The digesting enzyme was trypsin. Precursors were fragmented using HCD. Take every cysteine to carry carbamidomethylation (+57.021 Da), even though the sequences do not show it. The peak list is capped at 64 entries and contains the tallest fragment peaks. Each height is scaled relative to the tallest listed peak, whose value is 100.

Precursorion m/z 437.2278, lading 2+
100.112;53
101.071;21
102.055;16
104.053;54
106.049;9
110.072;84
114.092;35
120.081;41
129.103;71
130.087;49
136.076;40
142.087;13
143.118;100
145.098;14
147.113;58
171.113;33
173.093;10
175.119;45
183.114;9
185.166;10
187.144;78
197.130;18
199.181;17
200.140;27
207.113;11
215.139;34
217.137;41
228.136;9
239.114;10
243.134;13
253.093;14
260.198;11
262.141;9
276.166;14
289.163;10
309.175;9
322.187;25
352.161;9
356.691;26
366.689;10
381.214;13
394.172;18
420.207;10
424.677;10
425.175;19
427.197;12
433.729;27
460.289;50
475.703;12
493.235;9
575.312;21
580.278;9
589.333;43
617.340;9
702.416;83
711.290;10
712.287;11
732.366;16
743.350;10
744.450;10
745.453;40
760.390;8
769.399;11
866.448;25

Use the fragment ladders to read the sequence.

For precursor m/z 437.2278 and charge 2+: neutral mass 872.441 Da.

y ladder as read from the C-terminus, with water plus a proton (19.018) as the base:
y1 147.113: +128.095 = K
y3 381.214: +234.101 = a gap that fits A + Y, or F + S, or H + P (order open)
y5 617.340: +236.126 = a gap that fits H + V (order open)
y6 732.366: +115.026 = D
From the final y ion to the full peptide (MH+): 141.08 = V with the terminal +42.01

b series, read from the N-terminus, starting from a proton (1.007):
b1 142.087: +141.080 = V with the terminal +42.01
b3 394.172: +252.085 = a gap that fits D + H (order open)
b4 493.235: +99.063 = V
b5 580.278: +87.043 = S
MH+ minus water minus the last b ion: 275.16 = a gap that fits F + K (order open)

Joining the ladders at b 394.172 and y 617.340: 137.06 = H
Joining the ladders at b 580.278 and y 147.113: 147.06 = F

The match is the peptide [Acetyl]-VDHVSFK. Its calculated mass is 872.439 Da.

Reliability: firm
Peak identities: 110.072 Imm-H, 114.092 a1, 120.081 Imm-F, 129.103 y1-H2O, 130.087 y1-NH3, 142.087 b1, 147.113 y1, 309.175 y5++, 352.161 internal DHV, 366.689 y6++, 381.214 y3, 394.172 b3, 493.235 b4, 580.278 b5, 617.340 y5, 732.366 y6